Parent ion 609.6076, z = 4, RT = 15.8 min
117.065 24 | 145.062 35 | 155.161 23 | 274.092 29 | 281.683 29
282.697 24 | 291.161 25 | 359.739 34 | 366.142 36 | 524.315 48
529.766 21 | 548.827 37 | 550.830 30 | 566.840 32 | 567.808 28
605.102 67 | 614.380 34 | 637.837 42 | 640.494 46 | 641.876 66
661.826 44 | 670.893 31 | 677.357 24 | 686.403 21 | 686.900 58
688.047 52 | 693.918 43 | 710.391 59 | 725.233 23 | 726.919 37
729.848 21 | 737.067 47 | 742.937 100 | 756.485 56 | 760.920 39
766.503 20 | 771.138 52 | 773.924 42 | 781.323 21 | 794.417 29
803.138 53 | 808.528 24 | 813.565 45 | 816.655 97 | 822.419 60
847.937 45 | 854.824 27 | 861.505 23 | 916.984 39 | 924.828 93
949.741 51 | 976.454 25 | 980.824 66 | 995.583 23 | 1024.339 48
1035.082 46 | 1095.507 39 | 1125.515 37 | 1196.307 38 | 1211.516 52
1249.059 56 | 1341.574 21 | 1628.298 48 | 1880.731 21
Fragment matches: 670.893 [y9^2+], 686.403 [b10^2+], 742.937 [b11^2+ +L], 281.683 [y2-H2O^2+], 605.102 [parent-H2O^4+]
Putative peptide: (+304.21)-EAIGAVIHYLLQVGSEK(+304.21) (60%)

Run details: The sample was sourced from Homo sapiens. Digestion: trypsin. Acquisition details: instrument Orbitrap Astral, fragmentation HCD.